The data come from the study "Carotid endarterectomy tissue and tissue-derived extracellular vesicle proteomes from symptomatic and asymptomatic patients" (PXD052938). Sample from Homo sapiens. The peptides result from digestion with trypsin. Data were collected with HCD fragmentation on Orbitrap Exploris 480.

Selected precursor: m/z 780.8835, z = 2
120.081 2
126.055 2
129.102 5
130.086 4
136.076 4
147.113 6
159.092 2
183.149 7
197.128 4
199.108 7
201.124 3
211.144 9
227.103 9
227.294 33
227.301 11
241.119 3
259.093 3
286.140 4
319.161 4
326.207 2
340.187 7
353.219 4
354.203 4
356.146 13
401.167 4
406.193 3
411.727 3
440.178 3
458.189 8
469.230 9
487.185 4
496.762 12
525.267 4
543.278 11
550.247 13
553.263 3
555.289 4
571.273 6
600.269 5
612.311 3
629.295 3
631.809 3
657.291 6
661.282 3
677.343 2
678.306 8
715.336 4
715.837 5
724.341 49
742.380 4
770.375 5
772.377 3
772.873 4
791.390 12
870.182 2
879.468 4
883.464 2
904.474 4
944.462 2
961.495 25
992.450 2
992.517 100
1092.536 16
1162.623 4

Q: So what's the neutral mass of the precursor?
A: 1559.752 Da = 2 × (m/z − 1.00728).

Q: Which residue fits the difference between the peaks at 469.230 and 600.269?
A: Difference 131.039, in line with methionine (M) (residue mass 131.040).

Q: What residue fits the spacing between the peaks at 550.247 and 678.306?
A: The gap amounts to 128.059; the matching residue is glutamine (Q) at residue mass 128.059.

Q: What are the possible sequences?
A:
  LPEEMGLLQGSSGDK [0.99]

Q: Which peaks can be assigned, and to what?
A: 724.341 y14(2+), 961.495 y10, 1092.536 y11, 356.146 PEE internal, 550.247 y6, 791.390 y8, 469.230 b4, 227.103 PE internal, 211.144 b2, 678.306 y7, 183.149 a2, 340.187 b3, 199.108 PE-CO internal, 657.291 b6, 147.113 y1, 129.102 y1-H2O, 600.269 b5, 770.375 b7, 715.837 y14-H2O(2+) M+1, 772.873 precursor-NH3(2+) M+1, 742.380 a7, 904.474 y9, 487.185 PEEM internal, 715.336 y14-H2O(2+), 130.086 y1-NH3, 319.161 y3, 406.193 y4, 772.377 precursor-NH3(2+), 629.295 a6, 661.282 y7-NH3, 259.093 EE internal, 883.464 b8, 944.462 y10-NH3